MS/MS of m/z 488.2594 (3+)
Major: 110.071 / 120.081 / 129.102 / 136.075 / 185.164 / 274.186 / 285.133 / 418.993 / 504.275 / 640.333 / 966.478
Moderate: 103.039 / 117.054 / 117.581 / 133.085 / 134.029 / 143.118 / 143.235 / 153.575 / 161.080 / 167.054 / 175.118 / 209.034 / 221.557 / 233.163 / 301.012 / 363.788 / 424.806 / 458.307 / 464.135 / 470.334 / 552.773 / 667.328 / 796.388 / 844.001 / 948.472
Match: IVFHGLEYTEVR
ID confidence: 99%
Modified residues: none
Elemental formula: C68H103N17O19
Calculated mass: 1461.7616 Da
Bonds covered: 6 of 11
Source protein: Polyribonucleotide nucleotidyltransferase (pnp, A0A0K2GJQ2)
Neutral mass: 1461.756 Da
Residues whose order the peaks leave open: I1-H4, G5-L6, T9-E10
Labelled peaks:
175.118  y(1)
274.186  y(2)
504.275  y(4)
667.328  y(5)
796.388  y(6)
966.478  y(8)
948.472  y(8)-18
185.164  a(2)
285.133  internal FH
110.071  imm H
120.081  imm F
136.075  imm Y

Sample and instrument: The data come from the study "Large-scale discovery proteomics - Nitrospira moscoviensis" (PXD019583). Material from Nitrospira moscoviensis was analysed. Recorded for this sample: run type: fraction series; strain: M-1; genome: NZ_CP011801.1; material: cells; medium: NOB mineral salts medium with nitrite; setting: membrane bioreactor, steady state; extract: soluble protein fraction, high pH reversed-phase fractionated; fraction: high pH fraction 7. Digestion enzyme: trypsin. Tandem mass spectra were obtained on Q Exactive.